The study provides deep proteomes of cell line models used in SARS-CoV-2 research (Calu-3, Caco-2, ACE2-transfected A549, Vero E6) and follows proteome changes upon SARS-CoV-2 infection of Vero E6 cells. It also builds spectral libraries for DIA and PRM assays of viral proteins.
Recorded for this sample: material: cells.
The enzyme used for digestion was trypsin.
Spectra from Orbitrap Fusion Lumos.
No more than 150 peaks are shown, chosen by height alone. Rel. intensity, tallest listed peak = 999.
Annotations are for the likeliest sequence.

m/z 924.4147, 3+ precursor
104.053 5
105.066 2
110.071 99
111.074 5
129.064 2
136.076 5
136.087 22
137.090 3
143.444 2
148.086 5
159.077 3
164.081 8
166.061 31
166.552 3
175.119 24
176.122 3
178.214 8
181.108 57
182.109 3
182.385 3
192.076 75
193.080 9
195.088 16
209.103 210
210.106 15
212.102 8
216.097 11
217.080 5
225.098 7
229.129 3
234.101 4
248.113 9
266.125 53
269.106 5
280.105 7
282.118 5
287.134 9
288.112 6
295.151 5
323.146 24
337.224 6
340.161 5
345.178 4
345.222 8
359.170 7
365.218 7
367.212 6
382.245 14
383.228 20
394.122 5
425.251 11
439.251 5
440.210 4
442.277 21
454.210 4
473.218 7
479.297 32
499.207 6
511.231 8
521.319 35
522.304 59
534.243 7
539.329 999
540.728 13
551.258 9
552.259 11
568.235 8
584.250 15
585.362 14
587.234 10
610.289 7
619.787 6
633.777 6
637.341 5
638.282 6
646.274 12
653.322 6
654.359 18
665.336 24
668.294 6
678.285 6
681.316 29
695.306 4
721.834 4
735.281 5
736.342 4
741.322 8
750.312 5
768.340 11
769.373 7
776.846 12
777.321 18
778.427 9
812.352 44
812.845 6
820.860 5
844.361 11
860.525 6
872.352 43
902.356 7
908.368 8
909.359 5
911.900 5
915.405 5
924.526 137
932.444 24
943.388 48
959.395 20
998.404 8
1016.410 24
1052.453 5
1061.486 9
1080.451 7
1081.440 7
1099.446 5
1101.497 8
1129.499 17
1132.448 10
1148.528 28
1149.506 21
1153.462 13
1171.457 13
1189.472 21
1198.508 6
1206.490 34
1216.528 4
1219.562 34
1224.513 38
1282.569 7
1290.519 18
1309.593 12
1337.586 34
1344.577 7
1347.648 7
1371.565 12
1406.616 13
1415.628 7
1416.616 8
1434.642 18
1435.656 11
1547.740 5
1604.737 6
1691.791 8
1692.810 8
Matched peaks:
539.329 → y5
209.103 → b2
110.071 → imm. H
522.304 → y5-NH3
181.108 → a2
266.125 → b3
943.388 → b9
812.352 → b8
1224.513 → b12
1219.562 → y11
1206.490 → b12-H2O
1337.586 → b13
681.316 → b7
1148.528 → y10
323.146 → b4
175.119 → y1
932.444 → y8
442.277 → y4
1434.642 → y13
654.359 → y6
195.088 → internal HG
210.106 → b2 isotope
584.250 → b11²⁺
1406.616 → b14-H2O
540.728 → b10²⁺
776.846 → b15²⁺
1309.593 → a13
768.340 → b15-NH3²⁺
216.097 → internal SQ
425.251 → y4-NH3
1435.656 → y13 isotope
248.113 → b3-H2O
1061.486 → y9
287.134 → internal SQA
212.102 → internal PN
1416.616 → y13-H2O
1691.791 → y16
345.222 → y3
365.218 → internal PPGL
225.098 → internal HS
769.373 → y7
610.289 → y11²⁺
1080.451 → b10
534.243 → b6
359.170 → internal PNF
1604.737 → y15
1052.453 → a10
295.151 → a4
104.053 → imm. M
637.341 → y6-NH3
915.405 → y8-NH3
111.074 → imm. H isotope
136.076 → imm. Y
1547.740 → y14
282.118 → internal HSG
394.122 → internal YDD
269.106 → internal MH
217.080 → internal SE
911.900 → b18-NH3²⁺
1216.528 → y22-NH3²⁺
345.178 → internal SGIS
182.109 → a2 isotope
176.122 → y1 isotope
159.077 → internal AS
Best candidate: AHGGPNFMMHSGISQASEYDDPPGLR (confident, 99%)
Modifications: none; Monoisotopic mass: 2770.2228 Da; Precursor error: -0.2 ppm; Matched intensity: 69%; Observed mass: 2770.222 Da